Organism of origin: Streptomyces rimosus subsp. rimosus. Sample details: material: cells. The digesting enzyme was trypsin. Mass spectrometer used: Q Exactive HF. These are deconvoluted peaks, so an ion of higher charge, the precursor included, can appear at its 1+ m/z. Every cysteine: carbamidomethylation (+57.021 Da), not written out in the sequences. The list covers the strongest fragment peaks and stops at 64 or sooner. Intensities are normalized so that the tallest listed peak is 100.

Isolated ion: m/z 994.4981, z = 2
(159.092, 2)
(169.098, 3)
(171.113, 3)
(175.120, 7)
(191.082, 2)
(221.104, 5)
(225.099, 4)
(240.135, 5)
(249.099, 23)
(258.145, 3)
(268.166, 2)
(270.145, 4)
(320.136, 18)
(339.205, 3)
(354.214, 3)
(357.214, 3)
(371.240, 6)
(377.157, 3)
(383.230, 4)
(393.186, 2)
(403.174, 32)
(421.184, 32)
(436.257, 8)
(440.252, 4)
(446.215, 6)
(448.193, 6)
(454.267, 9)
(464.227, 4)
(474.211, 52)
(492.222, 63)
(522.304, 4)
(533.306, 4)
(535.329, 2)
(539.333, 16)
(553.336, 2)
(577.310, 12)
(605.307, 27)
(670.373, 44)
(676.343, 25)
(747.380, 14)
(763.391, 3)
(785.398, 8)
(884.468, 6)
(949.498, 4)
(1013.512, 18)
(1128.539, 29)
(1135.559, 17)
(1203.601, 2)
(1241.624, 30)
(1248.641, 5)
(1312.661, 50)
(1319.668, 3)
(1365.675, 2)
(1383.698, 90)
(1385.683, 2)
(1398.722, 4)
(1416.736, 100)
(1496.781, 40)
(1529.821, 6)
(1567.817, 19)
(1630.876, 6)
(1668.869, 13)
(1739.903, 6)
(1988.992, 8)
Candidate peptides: {"(-17.03)-QHATAIAALDEVDMPAPVR": "99%"}
Modified residues: cyclisation to pyroglutamate on the N-terminus
Molecular formula: C86H138N24O28S
Error: -0.8 ppm
Bonds covered: 15 of 18
Species: Streptomyces rimosus
Explained peaks: int. PA 169.098, y(1) 175.120, a(2) 221.104, b(2) 249.099, int. APV 268.166, b(3) 320.136, y(3)-NH3 354.214, int. ATAI 357.214, y(3) 371.240, a(4) 393.186, b(4)-H2O 403.174, b(4) 421.184, a(5) 464.227, b(5)-H2O 474.211, b(5) 492.222, y(5)-NH3 522.304, y(5) 539.333, a(6) 577.310, b(6) 605.307, y(6) 670.373, b(7) 676.343, b(8) 747.380, y(7) 785.398, y(8) 884.468, y(9) 1013.512, y(10) 1128.539, b(12) 1203.601, y(11) 1241.624, y(12) 1312.661, y(13)-H2O 1365.675, y(13) 1383.698, y(14) 1496.781, y(15) 1567.817, y(16) 1668.869, y(17) 1739.903